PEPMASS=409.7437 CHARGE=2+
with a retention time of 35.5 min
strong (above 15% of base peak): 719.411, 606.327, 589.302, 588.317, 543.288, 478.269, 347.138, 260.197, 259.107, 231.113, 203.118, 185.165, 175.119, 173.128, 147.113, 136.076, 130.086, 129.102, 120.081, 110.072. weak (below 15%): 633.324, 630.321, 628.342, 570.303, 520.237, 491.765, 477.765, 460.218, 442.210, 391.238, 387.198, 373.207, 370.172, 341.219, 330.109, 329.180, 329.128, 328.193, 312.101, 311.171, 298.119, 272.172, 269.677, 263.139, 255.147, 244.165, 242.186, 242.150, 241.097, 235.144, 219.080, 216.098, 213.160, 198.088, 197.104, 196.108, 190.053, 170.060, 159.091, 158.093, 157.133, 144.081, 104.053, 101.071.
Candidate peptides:
- VIQSMLK | very high
PTMs: none
Formula: C36H67N9O10S
Error: -0.4 ppm
Taxon: Drosophila melanogaster
Residues the ladder does not order: none
Interpreted peaks: {"Q immonium": 101.071, "M immonium": 104.053, "y1-H2O": 129.102, "y1-NH3": 130.086, "y1": 147.113, "a2": 185.165, "b2": 213.160, "y2-H2O": 242.186, "y2": 260.197, "int IQS-H2O": 311.171, "int QSM-H2O": 329.128, "int IQS": 329.180, "b3": 341.219, "int QSM": 347.138, "y3": 391.238, "y4": 478.269, "y5-H2O": 588.317, "y5-NH3": 589.302, "y5": 606.327, "y6": 719.411}

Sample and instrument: Sample: Drosophila melanogaster. The protease used was trypsin. Acquisition details: instrument Q Exactive, fragmentation HCD.